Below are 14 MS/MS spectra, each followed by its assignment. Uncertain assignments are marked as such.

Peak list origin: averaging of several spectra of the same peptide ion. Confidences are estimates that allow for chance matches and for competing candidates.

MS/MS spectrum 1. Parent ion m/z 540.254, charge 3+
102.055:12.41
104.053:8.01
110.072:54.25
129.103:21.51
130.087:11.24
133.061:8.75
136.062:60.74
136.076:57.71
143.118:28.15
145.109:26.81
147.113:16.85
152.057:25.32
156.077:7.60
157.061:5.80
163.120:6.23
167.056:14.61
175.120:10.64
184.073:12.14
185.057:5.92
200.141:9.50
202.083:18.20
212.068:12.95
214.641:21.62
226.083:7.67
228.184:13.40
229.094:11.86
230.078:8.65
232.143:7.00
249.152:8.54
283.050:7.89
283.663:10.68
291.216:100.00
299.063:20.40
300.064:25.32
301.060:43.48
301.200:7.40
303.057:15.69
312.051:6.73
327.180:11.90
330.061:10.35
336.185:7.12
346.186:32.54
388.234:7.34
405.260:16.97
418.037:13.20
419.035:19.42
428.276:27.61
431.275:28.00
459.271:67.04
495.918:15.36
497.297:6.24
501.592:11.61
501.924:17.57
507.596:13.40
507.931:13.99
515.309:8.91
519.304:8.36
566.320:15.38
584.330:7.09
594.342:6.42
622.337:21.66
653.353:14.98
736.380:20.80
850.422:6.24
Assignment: [iTRAQ4plex]-SNIYNNSS[Phospho]SHK[iTRAQ4plex]
Probability correct: 50%
Competing matches: [iTRAQ4plex]-SNIYNNSSS[Phospho]HK[iTRAQ4plex] (prob. 30%); [iTRAQ4plex]-SNIYNNS[Phospho]SSHK[iTRAQ4plex] (prob. 15%)
Identified fragments (top candidate):
mz,ion
291.216,y(1)
459.271,b(3)
136.076,imm Y
110.072,imm H
346.186,b(2)
431.275,a(3)
428.276,y(2)
145.109,intact tag
622.337,b(4)
214.641,y(2)^2+
736.380,b(5)
202.083,int NS
507.931,precursor-98^3+ isotope
507.596,precursor-98^3+
184.073,int NS-18
229.094,int NN
515.309,y(3)
249.152,y(3)-18^2+
336.185,y(5)-98^2+
584.330,y(4)-98
232.143,b(1)
594.342,a(4)
850.422,b(6)
497.297,y(3)-18

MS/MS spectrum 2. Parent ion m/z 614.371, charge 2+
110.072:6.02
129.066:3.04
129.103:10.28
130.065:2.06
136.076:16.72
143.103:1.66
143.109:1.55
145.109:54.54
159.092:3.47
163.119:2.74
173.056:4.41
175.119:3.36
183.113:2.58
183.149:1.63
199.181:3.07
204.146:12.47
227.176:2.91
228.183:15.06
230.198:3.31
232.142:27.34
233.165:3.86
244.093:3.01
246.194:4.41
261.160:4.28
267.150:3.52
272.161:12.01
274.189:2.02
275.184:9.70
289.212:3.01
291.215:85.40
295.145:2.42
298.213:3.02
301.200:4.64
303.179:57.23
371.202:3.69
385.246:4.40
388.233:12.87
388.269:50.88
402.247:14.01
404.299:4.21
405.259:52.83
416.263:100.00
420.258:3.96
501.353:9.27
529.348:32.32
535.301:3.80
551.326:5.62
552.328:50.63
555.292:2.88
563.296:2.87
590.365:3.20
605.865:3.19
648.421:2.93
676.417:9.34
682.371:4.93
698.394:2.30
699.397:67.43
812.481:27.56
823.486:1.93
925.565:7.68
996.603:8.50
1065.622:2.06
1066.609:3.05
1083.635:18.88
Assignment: [iTRAQ4plex]-SALIFFNK[iTRAQ4plex]
Probability correct: 99%
Mods: an iTRAQ 4-plex tag on the N-terminus and an iTRAQ 4-plex tag on K8
Identified fragments:
mz,ion
416.263,b(3)
291.215,y(1)
699.397,y(4)
303.179,b(2)
145.109,intact tag
405.259,y(2)
388.269,a(3)
552.328,y(3)
529.348,b(4)
812.481,y(5)
232.142,b(1)
388.233,y(2)-17
204.146,a(1)
275.184,a(2)
676.417,b(5)
501.353,a(4)
996.603,y(7)
925.565,y(6)
682.371,y(4)-17
261.160,int IF
233.165,int IF-28
535.301,y(3)-17
267.150,int FF-28
605.865,precursor-17^2+
199.181,int LI-28
298.213,int ALI
648.421,a(5)
227.176,int LI
295.145,int FF
274.189,y(1)-17
823.486,b(6)

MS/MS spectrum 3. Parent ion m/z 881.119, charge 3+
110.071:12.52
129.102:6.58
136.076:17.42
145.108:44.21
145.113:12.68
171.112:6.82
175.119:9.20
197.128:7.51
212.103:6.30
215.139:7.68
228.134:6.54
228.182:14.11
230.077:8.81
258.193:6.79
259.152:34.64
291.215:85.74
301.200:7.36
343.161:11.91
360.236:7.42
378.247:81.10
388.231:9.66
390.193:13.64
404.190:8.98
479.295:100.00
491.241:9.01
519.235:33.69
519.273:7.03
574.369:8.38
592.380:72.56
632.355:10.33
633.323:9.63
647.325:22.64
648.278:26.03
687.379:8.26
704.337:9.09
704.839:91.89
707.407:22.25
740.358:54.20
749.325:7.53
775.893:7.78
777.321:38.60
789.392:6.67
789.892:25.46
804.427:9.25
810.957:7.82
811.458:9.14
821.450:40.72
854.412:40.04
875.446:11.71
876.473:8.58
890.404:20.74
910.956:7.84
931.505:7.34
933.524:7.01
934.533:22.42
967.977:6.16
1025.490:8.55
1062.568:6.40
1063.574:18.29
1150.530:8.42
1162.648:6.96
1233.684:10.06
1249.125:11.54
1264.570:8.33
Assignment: [iTRAQ4plex]-NMEEELMK[iTRAQ4plex]DAVEINDITSK[iTRAQ4plex]
Probability correct: 99%
Mods: an iTRAQ 4-plex tag on the N-terminus, an iTRAQ 4-plex tag on K8 and an iTRAQ 4-plex tag on K19
Identified fragments:
mz,ion
479.295,y(3)
704.839,b(9)^2+
291.215,y(1)
378.247,y(2)
592.380,y(4)
740.358,b(10)^2+
145.108,intact tag
821.450,y(6)
854.412,b(12)^2+
777.321,b(5)
259.152,b(1)
519.235,b(3)
648.278,b(4)
789.892,b(11)^2+
647.325,b(8)^2+
934.533,y(7)
707.407,y(5)
890.404,b(6)
1063.574,y(8)
390.193,b(2)
343.161,int IND
875.446,precursor-17^3+
632.355,int LMK[iTRAQ4plex]D
1233.684,y(10)
388.231,int K[iTRAQ4plex]D
804.427,y(6)-17
811.458,y(12)^2+ isotope
491.241,a(3)
230.077,int ND
876.473,y(13)^2+
1025.490,b(15)^2+
574.369,y(4)-18
910.956,b(13)^2+
810.957,y(12)^2+
215.139,int IT
749.325,a(5)
197.128,int IT-18
360.236,y(2)-18
519.273,int MK[iTRAQ4plex]D
1162.648,y(9)
171.112,int AV
228.134,int IN
967.977,b(14)^2+

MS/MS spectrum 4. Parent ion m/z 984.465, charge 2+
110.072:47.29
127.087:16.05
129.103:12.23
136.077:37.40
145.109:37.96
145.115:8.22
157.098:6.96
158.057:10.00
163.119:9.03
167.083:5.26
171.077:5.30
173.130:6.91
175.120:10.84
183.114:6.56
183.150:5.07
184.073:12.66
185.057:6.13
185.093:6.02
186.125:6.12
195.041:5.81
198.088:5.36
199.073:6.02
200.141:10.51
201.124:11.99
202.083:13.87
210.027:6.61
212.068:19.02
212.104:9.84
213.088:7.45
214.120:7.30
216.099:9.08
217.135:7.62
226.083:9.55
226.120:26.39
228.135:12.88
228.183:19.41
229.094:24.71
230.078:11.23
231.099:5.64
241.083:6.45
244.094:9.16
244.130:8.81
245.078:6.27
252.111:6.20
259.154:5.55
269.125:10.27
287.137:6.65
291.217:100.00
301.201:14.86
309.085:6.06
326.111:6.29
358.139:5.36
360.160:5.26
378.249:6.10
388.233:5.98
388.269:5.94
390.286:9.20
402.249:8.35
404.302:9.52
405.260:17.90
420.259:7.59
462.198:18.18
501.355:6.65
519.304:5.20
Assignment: [iTRAQ4plex]-SDDISYDFFNTNNK[iTRAQ4plex]
Probability correct: 90%
Mods: an iTRAQ 4-plex tag on the N-terminus and an iTRAQ 4-plex tag on K14
Identified fragments:
mz,ion
291.217,y(1)
145.109,intact tag
136.077,imm Y
462.198,b(3)
405.260,y(2)
388.233,y(2)-17
519.304,y(3)

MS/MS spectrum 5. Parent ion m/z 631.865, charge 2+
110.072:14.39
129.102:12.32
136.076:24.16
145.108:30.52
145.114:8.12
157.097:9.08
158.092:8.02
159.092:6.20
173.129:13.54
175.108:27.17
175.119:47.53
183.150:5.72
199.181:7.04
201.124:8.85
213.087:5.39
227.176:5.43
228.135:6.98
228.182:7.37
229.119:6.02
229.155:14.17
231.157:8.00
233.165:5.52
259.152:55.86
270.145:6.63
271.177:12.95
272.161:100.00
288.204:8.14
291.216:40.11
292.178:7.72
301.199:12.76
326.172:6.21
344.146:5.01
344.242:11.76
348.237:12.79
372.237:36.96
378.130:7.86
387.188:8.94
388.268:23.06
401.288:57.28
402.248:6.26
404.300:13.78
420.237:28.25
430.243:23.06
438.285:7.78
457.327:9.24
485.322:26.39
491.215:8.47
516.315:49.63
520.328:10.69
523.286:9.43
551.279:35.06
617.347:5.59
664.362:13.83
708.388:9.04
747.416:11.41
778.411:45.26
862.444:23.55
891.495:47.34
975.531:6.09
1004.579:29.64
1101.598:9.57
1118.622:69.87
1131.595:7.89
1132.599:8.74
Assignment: [iTRAQ4plex]-NILFDDLLR
Probability correct: 99%
Mods: an iTRAQ 4-plex tag on the N-terminus
Identified fragments:
mz,ion
401.288,y(3)
259.152,b(1)
516.315,y(4)
175.119,y(1)
891.495,y(7)
778.411,y(6)
372.237,b(2)
145.108,intact tag
1004.579,y(8)
485.322,b(3)
862.444,b(6)
271.177,y(2)-17
344.242,a(2)
747.416,b(5)
457.327,a(3)
201.124,int DL-28
491.215,int LFDD
288.204,y(2)
158.092,y(1)-17
231.157,a(1)
378.130,int FDD
199.181,int IL-28
975.531,b(7)
229.119,int DL
227.176,int IL
344.146,int DDL

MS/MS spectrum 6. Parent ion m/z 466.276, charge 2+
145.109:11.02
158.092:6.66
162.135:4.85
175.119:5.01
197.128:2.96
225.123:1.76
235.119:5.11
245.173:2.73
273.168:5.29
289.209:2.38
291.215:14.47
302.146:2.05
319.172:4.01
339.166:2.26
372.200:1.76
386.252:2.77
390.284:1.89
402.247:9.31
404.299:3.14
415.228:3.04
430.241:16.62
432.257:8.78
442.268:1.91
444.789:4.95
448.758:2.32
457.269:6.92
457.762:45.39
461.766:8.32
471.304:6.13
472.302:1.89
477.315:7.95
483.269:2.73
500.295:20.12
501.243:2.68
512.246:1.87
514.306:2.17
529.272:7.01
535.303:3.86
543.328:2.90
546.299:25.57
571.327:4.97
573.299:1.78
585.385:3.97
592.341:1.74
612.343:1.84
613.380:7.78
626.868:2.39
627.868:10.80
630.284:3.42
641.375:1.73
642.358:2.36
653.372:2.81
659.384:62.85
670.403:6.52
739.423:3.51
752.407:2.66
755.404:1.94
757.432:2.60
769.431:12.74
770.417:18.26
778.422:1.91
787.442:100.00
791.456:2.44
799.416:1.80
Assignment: [iTRAQ4plex]-QLNLGSR
Probability correct: 99%
Mods: an iTRAQ 4-plex tag on the N-terminus
Identified fragments:
mz,ion
659.384,y(6)
457.762,precursor-17^2+
546.299,y(5)
500.295,b(3)
145.109,intact tag
432.257,y(4)
613.380,b(4)
529.272,y(5)-17
457.269,precursor-18^2+
158.092,y(1)-17
670.403,b(5)
273.168,b(1)
175.119,y(1)
319.172,y(3)
585.385,a(4)
739.423,b(6)-18
415.228,y(4)-17
653.372,b(5)-17
386.252,b(2)
245.173,a(1)
483.269,b(3)-17
757.432,b(6)
642.358,y(6)-17
302.146,y(3)-17
472.302,a(3)
641.375,y(6)-18

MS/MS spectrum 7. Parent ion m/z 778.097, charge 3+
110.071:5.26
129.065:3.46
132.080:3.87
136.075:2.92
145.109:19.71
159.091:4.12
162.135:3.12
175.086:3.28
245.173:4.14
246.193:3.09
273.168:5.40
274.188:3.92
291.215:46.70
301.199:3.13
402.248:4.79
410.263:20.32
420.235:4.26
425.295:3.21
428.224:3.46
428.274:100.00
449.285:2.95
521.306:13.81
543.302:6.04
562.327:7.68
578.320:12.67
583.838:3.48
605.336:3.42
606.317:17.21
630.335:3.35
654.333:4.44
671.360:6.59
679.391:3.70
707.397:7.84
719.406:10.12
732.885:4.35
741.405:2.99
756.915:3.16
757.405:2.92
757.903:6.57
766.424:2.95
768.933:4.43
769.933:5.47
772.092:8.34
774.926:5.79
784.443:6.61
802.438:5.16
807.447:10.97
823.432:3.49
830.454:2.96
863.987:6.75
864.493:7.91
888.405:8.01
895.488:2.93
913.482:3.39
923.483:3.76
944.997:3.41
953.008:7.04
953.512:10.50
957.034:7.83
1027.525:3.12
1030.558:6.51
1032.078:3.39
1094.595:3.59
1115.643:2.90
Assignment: [iTRAQ4plex]-QFWITVNK[iTRAQ4plex]NEIQDHK[iTRAQ4plex]
Probability correct: 99%
Mods: an iTRAQ 4-plex tag on the N-terminus, an iTRAQ 4-plex tag on K8 and an iTRAQ 4-plex tag on K15
Identified fragments:
mz,ion
428.274,y(2)
291.215,y(1)
410.263,y(2)-18
145.109,intact tag
606.317,b(3)
578.320,a(3)
807.447,y(11)^2+
953.512,b(13)^2+ isotope
719.406,b(4)
772.092,precursor-18^3+
864.493,y(12)^2+ isotope
707.397,y(9)^2+
957.034,y(13)^2+
953.008,b(13)^2+
863.987,y(12)^2+
784.443,y(5)
671.360,y(4)
1030.558,y(14)^2+
543.302,y(3)
774.926,b(10)^2+
273.168,b(1)
110.071,imm H
802.438,b(5)-18
654.333,y(4)-17
420.235,b(2)
245.173,a(1)
159.091,imm W
274.188,y(1)-17
913.482,y(6)
630.335,int NK[iTRAQ4plex]NE
756.915,y(10)^2+
1027.525,y(7)
766.424,y(5)-18
895.488,b(12)^2+
757.405,y(10)^2+ isotope

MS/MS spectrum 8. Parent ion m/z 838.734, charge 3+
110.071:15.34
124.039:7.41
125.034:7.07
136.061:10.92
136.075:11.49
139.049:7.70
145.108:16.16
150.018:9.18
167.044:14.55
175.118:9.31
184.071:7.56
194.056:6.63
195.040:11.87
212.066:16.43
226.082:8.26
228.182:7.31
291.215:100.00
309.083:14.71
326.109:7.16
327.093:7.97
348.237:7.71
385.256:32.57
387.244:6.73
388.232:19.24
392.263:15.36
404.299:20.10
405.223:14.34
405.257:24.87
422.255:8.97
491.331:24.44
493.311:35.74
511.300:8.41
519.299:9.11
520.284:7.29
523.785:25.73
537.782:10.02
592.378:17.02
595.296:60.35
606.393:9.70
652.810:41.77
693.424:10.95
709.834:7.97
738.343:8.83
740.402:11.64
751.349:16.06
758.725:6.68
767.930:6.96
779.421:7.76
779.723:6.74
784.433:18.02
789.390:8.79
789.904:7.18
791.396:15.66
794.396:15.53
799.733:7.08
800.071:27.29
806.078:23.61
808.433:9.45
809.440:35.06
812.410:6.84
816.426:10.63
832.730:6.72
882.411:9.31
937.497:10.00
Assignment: [iTRAQ4plex]-NK[iTRAQ4plex]YDQHDDNTITQTS[Phospho]PIR
Probability correct: 85%
Competing matches: [iTRAQ4plex]-NK[iTRAQ4plex]YDQHDDNTITQT[Phospho]SPIR (prob. 10%); [iTRAQ4plex]-NK[iTRAQ4plex]YDQHDDNTIT[Phospho]QTSPIR (prob. 5%)
Mods: an iTRAQ 4-plex tag on the N-terminus, an iTRAQ 4-plex tag on K2 and phosphorylation on S15
Identified fragments (top candidate):
mz,ion
595.296,b(7)^2+
652.810,b(8)^2+
809.440,b(4)
385.256,y(3)
806.078,precursor-98^3+
784.433,y(7)-98
145.108,intact tag
751.349,b(10)-18^2+
110.071,imm H
405.223,b(4)^2+
136.075,imm Y
537.782,b(6)^2+
937.497,b(5)
175.118,y(1)
882.411,y(7)
709.834,b(9)^2+
832.730,precursor-18^3+

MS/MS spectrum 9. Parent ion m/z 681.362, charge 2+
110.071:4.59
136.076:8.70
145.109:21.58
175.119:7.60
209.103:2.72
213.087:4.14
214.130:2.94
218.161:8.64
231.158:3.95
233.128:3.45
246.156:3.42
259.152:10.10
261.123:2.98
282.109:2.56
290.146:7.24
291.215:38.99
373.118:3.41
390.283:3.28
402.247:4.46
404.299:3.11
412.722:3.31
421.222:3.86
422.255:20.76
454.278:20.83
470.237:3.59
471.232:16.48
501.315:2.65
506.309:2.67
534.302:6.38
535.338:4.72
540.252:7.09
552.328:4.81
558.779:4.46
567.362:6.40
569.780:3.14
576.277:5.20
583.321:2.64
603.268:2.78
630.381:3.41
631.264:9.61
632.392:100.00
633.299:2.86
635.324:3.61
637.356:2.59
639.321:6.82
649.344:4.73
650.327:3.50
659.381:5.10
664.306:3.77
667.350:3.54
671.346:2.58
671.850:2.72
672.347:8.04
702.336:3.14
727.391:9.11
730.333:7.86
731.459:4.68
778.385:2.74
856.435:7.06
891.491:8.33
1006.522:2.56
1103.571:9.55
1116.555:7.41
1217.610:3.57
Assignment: [iTRAQ4plex]-NPDC[Carbamidomethyl]VPLMK[iTRAQ4plex]
Probability correct: 99%
Mods: an iTRAQ 4-plex tag on the N-terminus, carbamidomethylation on C4 and an iTRAQ 4-plex tag on K9
Identified fragments:
mz,ion
632.392,y(4)
291.215,y(1)
145.109,intact tag
422.255,y(2)
471.232,b(3)
259.152,b(1)
631.264,b(4)
1103.571,y(8)
891.491,y(6)
730.333,b(5)
535.338,y(3)
731.459,y(5)
213.087,int PD
231.158,a(1)
470.237,int C[Carbamidomethyl]VPL
373.118,int PDC[Carbamidomethyl]
702.336,a(5)
603.268,a(4)
1006.522,y(7)

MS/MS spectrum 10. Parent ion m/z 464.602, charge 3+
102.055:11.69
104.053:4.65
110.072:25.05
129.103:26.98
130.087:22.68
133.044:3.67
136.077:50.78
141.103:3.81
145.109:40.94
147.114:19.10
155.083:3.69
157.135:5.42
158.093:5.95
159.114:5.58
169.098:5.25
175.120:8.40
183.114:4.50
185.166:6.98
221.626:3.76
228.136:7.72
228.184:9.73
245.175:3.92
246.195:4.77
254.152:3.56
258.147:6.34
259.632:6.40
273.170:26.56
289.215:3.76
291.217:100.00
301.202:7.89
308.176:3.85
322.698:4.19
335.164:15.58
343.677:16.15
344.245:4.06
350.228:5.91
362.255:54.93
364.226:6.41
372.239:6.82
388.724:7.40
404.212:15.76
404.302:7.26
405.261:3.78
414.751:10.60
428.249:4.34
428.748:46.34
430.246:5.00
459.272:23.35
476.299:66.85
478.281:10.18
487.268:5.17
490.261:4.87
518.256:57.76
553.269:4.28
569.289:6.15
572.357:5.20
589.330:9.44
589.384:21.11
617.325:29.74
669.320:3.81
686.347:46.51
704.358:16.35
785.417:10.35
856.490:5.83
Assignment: [iTRAQ4plex]-QMNVSVINAK[iTRAQ4plex]
Probability correct: 99%
Mods: an iTRAQ 4-plex tag on the N-terminus and an iTRAQ 4-plex tag on K10
Identified fragments:
mz,ion
291.217,y(1)
476.299,y(3)
518.256,b(3)
362.255,y(2)
686.347,b(5)-18
145.109,intact tag
617.325,b(4)
273.170,b(1)
459.272,y(3)-17
589.384,y(4)
704.358,b(5)
404.212,b(2)
785.417,b(6)-18
589.330,a(4)
228.136,int IN
572.357,y(4)-17
490.261,a(3)
104.053,imm M
344.245,y(2)-18
245.175,a(1)

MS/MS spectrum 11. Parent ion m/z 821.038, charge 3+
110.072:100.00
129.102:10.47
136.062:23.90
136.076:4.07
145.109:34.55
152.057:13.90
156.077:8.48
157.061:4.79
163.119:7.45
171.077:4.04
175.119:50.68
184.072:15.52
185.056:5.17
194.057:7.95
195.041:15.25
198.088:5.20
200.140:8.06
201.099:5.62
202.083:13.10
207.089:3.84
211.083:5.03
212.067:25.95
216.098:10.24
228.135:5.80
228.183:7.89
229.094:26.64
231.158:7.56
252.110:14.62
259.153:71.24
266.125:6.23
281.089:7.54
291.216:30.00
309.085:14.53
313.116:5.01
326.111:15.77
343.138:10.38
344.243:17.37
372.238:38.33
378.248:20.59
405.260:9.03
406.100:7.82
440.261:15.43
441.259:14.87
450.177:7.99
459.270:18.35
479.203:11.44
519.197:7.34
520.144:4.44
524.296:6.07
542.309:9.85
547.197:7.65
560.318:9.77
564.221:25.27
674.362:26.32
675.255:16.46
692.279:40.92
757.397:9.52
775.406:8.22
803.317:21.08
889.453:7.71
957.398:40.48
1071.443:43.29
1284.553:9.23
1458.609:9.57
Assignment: [iTRAQ4plex]-NISTNTNNSSNVNHQQNC[Carbamidomethyl]DR
Probability correct: 99%
Mods: an iTRAQ 4-plex tag on the N-terminus and carbamidomethylation on C18
Identified fragments:
mz,ion
110.072,imm H
259.153,b(1)
175.119,y(1)
1071.443,y(8)
692.279,y(5)
957.398,y(7)
372.238,b(2)
145.109,intact tag
229.094,int NN
674.362,b(5)
564.221,y(4)
803.317,y(6)-17
459.270,b(3)
344.243,a(2)
675.255,y(5)-17
184.072,int NS-18
441.259,b(3)-18
252.110,int NH
202.083,int NS
479.203,y(7)^2+
216.098,int TN
542.309,b(4)-18
560.318,b(4)
1458.609,y(12)
757.397,b(6)-18
1284.553,y(10)
775.406,b(6)
450.177,y(3)
889.453,b(7)
547.197,y(4)-17
231.158,a(1)
266.125,int HQ
201.099,int NN-28
198.088,int TN-18

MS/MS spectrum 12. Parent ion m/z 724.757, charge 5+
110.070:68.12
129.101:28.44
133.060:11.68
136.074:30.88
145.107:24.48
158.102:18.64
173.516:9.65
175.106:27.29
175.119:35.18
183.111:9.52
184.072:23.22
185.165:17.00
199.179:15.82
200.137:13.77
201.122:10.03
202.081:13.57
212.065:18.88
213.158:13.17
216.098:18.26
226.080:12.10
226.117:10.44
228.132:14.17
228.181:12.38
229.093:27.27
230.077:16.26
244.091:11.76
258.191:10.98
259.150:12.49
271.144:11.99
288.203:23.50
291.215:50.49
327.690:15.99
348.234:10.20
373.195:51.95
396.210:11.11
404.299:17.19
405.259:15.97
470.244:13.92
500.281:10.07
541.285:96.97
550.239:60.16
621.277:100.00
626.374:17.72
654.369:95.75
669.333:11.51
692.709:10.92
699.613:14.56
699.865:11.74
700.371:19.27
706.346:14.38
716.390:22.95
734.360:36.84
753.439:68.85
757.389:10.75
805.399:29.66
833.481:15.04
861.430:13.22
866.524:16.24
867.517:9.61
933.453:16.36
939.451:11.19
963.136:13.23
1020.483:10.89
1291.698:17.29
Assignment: [iTRAQ4plex]-NNPAIVIIGNNGQIHYDHQNDGASQALASC[Carbamidomethyl]QR
Probability correct: 90%
Mods: an iTRAQ 4-plex tag on the N-terminus and carbamidomethylation on C30
Identified fragments:
mz,ion
621.277,y(5)
541.285,b(4)
654.369,b(5)
753.439,b(6)
110.070,imm H
550.239,y(4)
373.195,b(2)
734.360,y(6)
175.119,y(1)
136.074,imm Y
805.399,y(7)
229.093,int NN
145.107,intact tag
216.098,int SQ
626.374,a(5)
185.165,int IV-28
933.453,y(8)
230.077,int ND
866.524,b(7)
470.244,b(3)
202.081,int ND-28
213.158,int IV
259.150,b(1)
244.091,int DGA
1020.483,y(9)
867.517,b(7) isotope

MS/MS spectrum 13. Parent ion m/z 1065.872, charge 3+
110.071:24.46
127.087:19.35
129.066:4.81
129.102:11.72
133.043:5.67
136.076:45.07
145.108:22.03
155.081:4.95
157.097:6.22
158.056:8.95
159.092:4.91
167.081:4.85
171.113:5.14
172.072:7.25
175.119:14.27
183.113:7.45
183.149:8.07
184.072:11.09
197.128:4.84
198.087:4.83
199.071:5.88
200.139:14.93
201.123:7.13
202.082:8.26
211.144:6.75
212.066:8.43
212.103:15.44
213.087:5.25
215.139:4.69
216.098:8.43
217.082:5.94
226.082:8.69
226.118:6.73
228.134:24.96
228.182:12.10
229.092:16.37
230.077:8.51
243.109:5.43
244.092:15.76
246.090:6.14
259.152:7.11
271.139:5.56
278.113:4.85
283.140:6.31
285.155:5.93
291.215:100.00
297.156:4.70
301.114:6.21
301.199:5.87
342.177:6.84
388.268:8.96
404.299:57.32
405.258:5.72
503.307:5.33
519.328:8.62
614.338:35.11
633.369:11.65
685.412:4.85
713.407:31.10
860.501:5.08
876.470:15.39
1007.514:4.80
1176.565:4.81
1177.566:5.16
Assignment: [iTRAQ4plex]-NLNQVYMSELNEGINLNNMNINDIK[iTRAQ4plex]
Probability correct: 90%
Mods: an iTRAQ 4-plex tag on the N-terminus and an iTRAQ 4-plex tag on K25
Identified fragments:
mz,ion
291.215,y(1)
404.299,y(2)
136.076,imm Y
614.338,b(4)
713.407,b(5)
228.134,int LN
145.108,intact tag
229.092,int NN
244.092,int NE
876.470,b(6)
200.139,int LN-28
633.369,y(4)
226.082,int NE-18
519.328,y(3)
230.077,int ND
216.098,int NE-28
202.082,int ND-28
259.152,b(1)
342.177,int NQV
301.114,int NEG
246.090,int NM
217.082,int SE
285.155,int GIN
199.071,int SE-18
243.109,int NQ
171.113,int GI
860.501,y(6)
685.412,a(5)
1007.514,b(7)

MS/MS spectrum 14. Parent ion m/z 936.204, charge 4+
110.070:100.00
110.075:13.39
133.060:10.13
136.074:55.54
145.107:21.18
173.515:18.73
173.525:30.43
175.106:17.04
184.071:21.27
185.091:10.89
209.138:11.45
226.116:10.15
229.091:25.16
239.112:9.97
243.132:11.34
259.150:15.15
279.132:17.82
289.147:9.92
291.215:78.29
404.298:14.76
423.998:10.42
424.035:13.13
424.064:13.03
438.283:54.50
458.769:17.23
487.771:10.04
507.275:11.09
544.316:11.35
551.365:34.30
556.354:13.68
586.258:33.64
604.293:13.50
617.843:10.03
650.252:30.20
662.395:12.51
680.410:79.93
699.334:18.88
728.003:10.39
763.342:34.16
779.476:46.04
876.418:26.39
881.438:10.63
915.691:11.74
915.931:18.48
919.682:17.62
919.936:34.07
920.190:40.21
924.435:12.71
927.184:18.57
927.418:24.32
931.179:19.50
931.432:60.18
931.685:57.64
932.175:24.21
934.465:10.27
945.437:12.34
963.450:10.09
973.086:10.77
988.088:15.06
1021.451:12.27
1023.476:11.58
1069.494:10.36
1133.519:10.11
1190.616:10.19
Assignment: [iTRAQ4plex]-NM[Oxidation]EDLLSYFK[iTRAQ4plex]EHTNNNNNNDNHVELFK[iTRAQ4plex]
Probability correct: 90%
Mods: an iTRAQ 4-plex tag on the N-terminus, oxidation on M2, an iTRAQ 4-plex tag on K10 and an iTRAQ 4-plex tag on K27
Identified fragments:
mz,ion
110.070,imm H
680.410,y(4)
291.215,y(1)
931.685,precursor-18^4+
136.074,imm Y
438.283,y(2)
779.476,y(5)
920.190,precursor-64^4+
551.365,y(3)
763.342,b(5)
586.258,b(4)-64
650.252,b(4)
876.418,b(6)
229.091,int NN
145.107,intact tag
699.334,b(5)-64
458.769,y(6)^2+
259.150,b(1)
662.395,y(4)-18
945.437,b(7)-18
1021.451,b(23)^3+
243.132,int EL
507.275,y(7)-17^2+
963.450,b(7)
239.112,int HT

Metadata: Organism(s): Plasmodium falciparum. Ions fragmented via HCD.